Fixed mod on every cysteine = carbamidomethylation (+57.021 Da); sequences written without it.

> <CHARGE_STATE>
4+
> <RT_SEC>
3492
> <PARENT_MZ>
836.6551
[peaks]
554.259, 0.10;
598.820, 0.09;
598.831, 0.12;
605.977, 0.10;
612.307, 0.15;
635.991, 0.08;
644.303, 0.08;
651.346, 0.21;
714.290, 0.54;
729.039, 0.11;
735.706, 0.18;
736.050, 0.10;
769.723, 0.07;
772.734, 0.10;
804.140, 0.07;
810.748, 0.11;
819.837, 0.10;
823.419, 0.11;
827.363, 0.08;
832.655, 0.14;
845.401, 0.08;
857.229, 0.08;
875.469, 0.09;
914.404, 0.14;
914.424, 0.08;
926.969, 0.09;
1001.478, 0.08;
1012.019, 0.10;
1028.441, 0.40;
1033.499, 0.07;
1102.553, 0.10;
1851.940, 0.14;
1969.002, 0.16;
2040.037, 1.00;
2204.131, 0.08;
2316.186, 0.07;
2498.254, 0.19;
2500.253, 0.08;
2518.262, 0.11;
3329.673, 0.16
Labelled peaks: y4 554.259, y5 714.290, y6 827.363, y7 914.404, b18-NH3 2+ 926.969, b20-NH3 2+ 1012.019, y8 1028.441, b18-H2O 1851.940, b19 1969.002, b20 2040.037, b22 2316.186, b24-NH3 2500.253
Proposed sequence: LTFNGDLAHLINSPSTTSVAYLNSLCTDYR [0.60]; something unlisted [0.40]
Measured neutral mass: 3342.591 Da

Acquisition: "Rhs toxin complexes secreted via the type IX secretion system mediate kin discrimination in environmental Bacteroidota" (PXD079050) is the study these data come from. Sample species: Chryseobacterium nematophagum. Protein cleavage by trypsin. For these measurements the instrument was timsTOF HT.